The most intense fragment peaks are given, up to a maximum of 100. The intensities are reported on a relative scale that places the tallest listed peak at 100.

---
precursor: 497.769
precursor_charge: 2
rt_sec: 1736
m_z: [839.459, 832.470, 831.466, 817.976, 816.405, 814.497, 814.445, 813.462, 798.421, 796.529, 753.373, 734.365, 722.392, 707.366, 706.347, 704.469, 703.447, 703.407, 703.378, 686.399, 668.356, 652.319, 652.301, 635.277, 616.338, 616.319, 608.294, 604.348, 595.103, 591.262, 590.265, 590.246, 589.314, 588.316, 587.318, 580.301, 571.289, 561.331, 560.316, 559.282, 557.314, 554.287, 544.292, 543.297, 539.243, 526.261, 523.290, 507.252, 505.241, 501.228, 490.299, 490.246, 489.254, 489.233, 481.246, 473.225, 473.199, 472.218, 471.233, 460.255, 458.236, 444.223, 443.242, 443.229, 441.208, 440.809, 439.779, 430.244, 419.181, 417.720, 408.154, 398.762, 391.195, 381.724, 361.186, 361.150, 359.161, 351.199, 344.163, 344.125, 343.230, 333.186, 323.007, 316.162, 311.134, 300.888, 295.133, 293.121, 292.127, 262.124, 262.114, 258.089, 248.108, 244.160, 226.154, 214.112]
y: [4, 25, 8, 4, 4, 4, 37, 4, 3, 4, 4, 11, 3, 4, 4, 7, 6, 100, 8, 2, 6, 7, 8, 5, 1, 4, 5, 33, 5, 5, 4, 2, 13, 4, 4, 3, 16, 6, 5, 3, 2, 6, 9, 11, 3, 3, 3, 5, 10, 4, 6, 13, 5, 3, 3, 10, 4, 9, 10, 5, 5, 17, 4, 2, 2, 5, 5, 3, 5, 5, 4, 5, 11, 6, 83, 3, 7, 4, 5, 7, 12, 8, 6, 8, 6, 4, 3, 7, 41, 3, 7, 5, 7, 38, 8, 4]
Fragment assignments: 244.16 [y2+ +PK]; 343.23 [y3+ +V]; 490.30 [y4+ +F]; 703.41 [y6+ +VN]; 831.47 [y7+ +Q]; 292.13 [b2+ +YQ]; 391.20 [b3+ +V]; 505.24 [b4+ +N]; 652.30 [b5+ +F]; 226.15 [y2-H2O+]; 587.32 [y5-NH3+]; 814.45 [y7-NH3+]; 635.28 [b5-NH3+]; 489.25 [p-NH3++]; 361.19 [VNF internal]; 458.24 [NFVP internal]; 460.26 [VNFV internal]
Proposed peptide: YQVNFVPK, very likely, 95%
Mods: none; Calculated mass: 993.5284 Da; Matched intensity: 45%; Bond coverage: 6 of 7; Protein: Nitrogen regulatory protein P-II (glnK, A0A0H3C7U8); Protein positions: 51-58; Species: Caulobacter vibrioides; Precursor neutral mass: 993.523 Da; Order not shown by the fragments: P7-K8

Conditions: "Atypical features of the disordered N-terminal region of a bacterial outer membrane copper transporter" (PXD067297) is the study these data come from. The sample was prepared from Caulobacter vibrioides NA1000. For digestion, trypsin was used. For these measurements the instrument was timsTOF Pro.